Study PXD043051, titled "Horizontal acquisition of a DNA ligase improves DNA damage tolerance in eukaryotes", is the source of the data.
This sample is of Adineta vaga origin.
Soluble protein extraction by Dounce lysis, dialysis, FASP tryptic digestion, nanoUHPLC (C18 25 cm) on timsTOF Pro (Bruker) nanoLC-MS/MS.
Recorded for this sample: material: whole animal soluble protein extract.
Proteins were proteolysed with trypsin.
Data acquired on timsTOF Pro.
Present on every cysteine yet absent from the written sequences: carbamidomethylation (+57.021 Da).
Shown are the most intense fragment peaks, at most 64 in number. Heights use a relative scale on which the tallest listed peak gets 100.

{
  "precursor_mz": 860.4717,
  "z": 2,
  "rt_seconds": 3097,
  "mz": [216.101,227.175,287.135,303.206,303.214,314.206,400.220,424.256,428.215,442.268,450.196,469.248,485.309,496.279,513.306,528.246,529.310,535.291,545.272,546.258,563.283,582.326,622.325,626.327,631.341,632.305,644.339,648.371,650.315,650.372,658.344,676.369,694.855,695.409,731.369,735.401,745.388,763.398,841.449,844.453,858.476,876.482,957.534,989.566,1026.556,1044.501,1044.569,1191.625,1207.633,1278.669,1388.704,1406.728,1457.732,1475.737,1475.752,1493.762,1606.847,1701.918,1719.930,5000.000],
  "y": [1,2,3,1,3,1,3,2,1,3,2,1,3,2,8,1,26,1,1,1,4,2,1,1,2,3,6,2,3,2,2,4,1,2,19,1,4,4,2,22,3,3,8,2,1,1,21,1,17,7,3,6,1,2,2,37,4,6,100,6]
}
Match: LISQAYSILSDPEKR, 0.99
Formula: C76H126N20O25; Share of listed intensity explained: 87%; Bonds covered: 12 of 14; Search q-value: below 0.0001; Precursor neutral mass: 1718.929 Da; Order taken from the database: P12-E13, K14-R15
Assignments: 227.18 b2 | 287.14 int(SQA) | 303.21 y2 | 314.21 b3 | 400.22 int(ISQA) | 424.26 b4-H2O | 442.27 b4 | 450.20 int(SQAY) | 485.31 a5 | 496.28 b5-NH3 | 513.31 b5 | 529.31 y4 | 626.33 y5-H2O | 644.34 y5 | 648.37 a6 | 676.37 b6 | 731.37 y6 | 735.40 a7 | 745.39 b7-H2O | 763.40 b7 | 844.45 y7 | 858.48 b8-H2O | 876.48 b8 | 957.53 y8 | 989.57 b9 | 1026.56 y9-H2O | 1044.57 y9 | 1191.63 b11 | 1207.63 y10 | 1278.67 y11 | 1406.73 y12 | 1475.75 y13-H2O | 1493.76 y13 | 1606.85 y14 | 1719.93 precursor